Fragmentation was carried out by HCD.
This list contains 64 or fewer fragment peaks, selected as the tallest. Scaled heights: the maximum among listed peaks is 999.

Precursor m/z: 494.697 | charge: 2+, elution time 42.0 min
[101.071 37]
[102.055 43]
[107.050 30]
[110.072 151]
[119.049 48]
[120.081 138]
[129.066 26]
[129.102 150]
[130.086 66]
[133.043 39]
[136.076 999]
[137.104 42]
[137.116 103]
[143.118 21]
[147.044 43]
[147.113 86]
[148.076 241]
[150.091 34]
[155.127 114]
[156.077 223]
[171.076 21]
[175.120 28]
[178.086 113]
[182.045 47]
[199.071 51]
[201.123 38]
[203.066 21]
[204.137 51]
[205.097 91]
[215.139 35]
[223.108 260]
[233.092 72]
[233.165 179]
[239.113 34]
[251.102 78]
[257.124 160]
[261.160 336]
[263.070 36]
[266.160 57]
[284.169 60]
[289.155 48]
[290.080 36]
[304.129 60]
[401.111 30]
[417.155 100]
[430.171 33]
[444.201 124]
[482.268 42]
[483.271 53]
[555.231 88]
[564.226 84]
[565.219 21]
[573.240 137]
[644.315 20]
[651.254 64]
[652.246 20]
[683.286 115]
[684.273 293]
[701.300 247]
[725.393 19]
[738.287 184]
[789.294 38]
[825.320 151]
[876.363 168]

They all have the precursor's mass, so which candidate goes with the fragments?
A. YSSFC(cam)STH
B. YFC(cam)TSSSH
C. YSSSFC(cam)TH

C, YSSSFC(cam)TH. How many b and y ions does each candidate match? 6 for A, 2 for B and 8 for C.

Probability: 99%
Peaks accounted for: 156.077 = y1, 257.124 = y2, 417.155 = y3, 564.226 = y4, 651.254 = y5, 738.287 = y6, 825.320 = y7, 251.102 = b2, 239.113 = y2-H2O, 233.092 = b2-H2O, 223.108 = a2, 110.072 = immonium H, 120.081 = immonium F, 133.043 = immonium C(cam), 136.076 = immonium Y